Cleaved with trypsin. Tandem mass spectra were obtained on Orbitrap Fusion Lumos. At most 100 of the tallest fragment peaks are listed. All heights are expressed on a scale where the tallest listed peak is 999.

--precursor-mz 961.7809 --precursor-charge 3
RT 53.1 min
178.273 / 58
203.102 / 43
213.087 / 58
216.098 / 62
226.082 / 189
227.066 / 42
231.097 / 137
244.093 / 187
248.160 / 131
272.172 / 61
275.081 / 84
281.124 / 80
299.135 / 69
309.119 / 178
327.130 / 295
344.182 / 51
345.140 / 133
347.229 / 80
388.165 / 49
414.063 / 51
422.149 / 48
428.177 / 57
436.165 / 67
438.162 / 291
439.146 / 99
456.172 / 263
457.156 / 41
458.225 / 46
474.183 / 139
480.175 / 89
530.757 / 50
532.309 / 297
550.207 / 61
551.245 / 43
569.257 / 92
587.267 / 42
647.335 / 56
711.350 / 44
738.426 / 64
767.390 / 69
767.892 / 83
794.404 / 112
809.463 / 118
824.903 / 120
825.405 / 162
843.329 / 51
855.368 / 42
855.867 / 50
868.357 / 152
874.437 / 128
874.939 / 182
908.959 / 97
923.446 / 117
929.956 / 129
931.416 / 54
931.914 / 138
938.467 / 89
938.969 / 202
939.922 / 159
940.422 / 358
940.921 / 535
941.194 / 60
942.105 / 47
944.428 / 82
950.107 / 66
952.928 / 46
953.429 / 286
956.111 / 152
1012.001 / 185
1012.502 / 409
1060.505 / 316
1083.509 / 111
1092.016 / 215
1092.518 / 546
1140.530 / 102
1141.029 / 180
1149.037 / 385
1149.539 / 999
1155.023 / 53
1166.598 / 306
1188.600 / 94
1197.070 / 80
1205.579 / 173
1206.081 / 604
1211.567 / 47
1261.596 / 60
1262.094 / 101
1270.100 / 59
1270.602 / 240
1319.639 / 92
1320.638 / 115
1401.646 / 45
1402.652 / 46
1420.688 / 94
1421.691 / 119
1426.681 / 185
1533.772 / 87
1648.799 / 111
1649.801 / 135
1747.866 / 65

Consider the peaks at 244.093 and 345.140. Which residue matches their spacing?
The spacing comes out at 101.047. That corresponds to threonine (T), residue mass 101.048.

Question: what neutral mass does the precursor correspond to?
2882.321 Da, calculated as (m/z − 1.00728) × 3.

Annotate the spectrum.
248.160 (y2) | 347.229 (y3) | 532.309 (y5) | 647.335 (y6) | 794.404 (y7) | 923.446 (y8) | 1060.505 (y9) | 530.757 (y9^2) | 1188.600 (y10) | 1319.639 (y11) | 1420.688 (y12) | 1533.772 (y13) | 767.390 (y13^2) | 1648.799 (y14) | 824.903 (y14^2) | 1747.866 (y15) | 874.437 (y15^2) | 938.467 (y16^2) | 1012.001 (y17^2) | 1092.016 (y18^2) | 1149.037 (y19^2) | 1205.579 (y20^2) | 1270.100 (y21^2) | 244.093 (b2) | 345.140 (b3) | 474.183 (b4) | 587.267 (b5) | 929.956 (y16-NH3^2) | 1083.509 (y18-NH3^2) | 1140.530 (y19-NH3^2) | 1197.070 (y20-NH3^2) | 1261.596 (y21-NH3^2) | 226.082 (b2-H2O) | 227.066 (b2-NH3) | 327.130 (b3-H2O) | 456.172 (b4-H2O) | 457.156 (b4-NH3) | 569.257 (b5-H2O) | 843.329 (b7-H2O) | 216.098 (a2) | 956.111 (prec-NH3^3) | 344.182 (internal-TEL) | 388.165 (internal-LNC[Carbamidomethyl]) | 422.149 (internal-NC[Carbamidomethyl]F) | 436.165 (internal-C[Carbamidomethyl]FQ) | 458.225 (internal-NTEL) | 550.207 (internal-NC[Carbamidomethyl]FQ) | 767.892 (y13^2 isotope) | 825.405 (y14^2 isotope) | 874.939 (y15^2 isotope) | 1012.502 (y17^2 isotope) | 1092.518 (y18^2 isotope) | 1141.029 (y19-NH3^2 isotope) | 1149.539 (y19^2 isotope) | 1262.094 (y21-NH3^2 isotope) | 1320.638 (y11 isotope) | 1421.691 (y12 isotope) | 1649.801 (y14 isotope)

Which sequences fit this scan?
ENTELNC[Carbamidomethyl]FQVDLTMKHEFDGQVTK
Estimated confidence: 99%

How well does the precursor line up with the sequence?
m/z calculated: 961.7811. Resulting error: -0.2 ppm.